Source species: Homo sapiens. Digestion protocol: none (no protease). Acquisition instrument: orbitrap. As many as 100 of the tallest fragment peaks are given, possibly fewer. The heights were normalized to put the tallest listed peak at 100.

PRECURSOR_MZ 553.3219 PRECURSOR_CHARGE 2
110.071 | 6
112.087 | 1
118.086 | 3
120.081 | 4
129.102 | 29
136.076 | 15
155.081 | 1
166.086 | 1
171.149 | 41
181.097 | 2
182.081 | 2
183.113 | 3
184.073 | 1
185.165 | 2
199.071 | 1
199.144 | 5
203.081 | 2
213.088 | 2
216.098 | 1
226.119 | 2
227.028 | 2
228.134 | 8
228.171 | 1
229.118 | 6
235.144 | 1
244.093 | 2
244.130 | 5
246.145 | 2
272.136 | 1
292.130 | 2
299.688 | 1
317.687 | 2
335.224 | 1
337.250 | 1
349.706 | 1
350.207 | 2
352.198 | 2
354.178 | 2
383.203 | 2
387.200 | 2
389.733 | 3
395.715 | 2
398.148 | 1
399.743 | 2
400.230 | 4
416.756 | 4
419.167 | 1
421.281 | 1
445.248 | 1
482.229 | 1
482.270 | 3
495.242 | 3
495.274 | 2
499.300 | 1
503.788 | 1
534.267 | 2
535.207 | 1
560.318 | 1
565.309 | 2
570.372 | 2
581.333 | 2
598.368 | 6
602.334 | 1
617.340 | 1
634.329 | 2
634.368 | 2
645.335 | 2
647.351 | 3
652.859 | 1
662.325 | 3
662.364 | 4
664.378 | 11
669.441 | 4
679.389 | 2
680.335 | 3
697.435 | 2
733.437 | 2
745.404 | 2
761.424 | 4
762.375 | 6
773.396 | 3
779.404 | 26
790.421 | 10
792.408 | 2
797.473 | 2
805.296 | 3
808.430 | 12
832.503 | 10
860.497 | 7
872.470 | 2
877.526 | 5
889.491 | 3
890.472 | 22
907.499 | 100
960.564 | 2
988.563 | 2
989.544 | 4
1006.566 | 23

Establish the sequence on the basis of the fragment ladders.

The precursor ion at m/z 553.3219 carries charge 2+, so its neutral mass is 1104.629 Da.

y ions in order from the C-terminus, measured from water plus a proton (19.018):
y1 118.086: +99.068 = V
y2 246.145: +128.059 = Q
y ion 664.378: +418.233 = an unresolved gap
y ion 779.404: +115.026 = D
y ion 907.499: +128.095 = K
y ion 1006.566: +99.067 = V
From the final y ion to the full peptide (MH+): 99.07 = V

b series, N-terminal end first, starting from the mass of a proton (1.007):
b2 199.144: +198.137 = perhaps V + V
b ion 598.368: +399.224 = an unresolved gap
b ion 697.435: +99.067 = V
b ion 860.497: +163.062 = Y
b ion 988.563: +128.066 = Q
Beyond the last b ion, up to the whole peptide (MH+, less water): 99.06 = V

The complement of y 664.378 lies 156.10 from b 598.368: R

Assigned peptide VVKDRVYQV, theoretical mass 1104.629 Da.

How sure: high
Ion assignments: y1 = 118.086; y2 = 246.145; y5 = 664.378; y6 = 779.404; y7 = 907.499; y8 = 1006.566; y8^2 = 503.788; b2 = 199.144; b5 = 598.368; b5^2 = 299.688; b6 = 697.435; b7 = 860.497; b8 = 988.563; y2-18 = 228.134; y2-17 = 229.118; y5-17 = 647.351; y6-17 = 762.375; y7-18 = 889.491; y7-17 = 890.472; y7-18^2 = 445.248; y8-17 = 989.544; y8-17^2 = 495.274; a2 = 171.149; a5 = 570.372; a6 = 669.441; a7 = 832.503; a8 = 960.564; internal VK = 228.171; internal KD = 244.130; internal DR = 272.136; internal YQ = 292.130; internal KDR = 400.230; internal VKDR = 499.300; internal DRVY = 534.267; immonium R-17 = 112.087; immonium Y = 136.076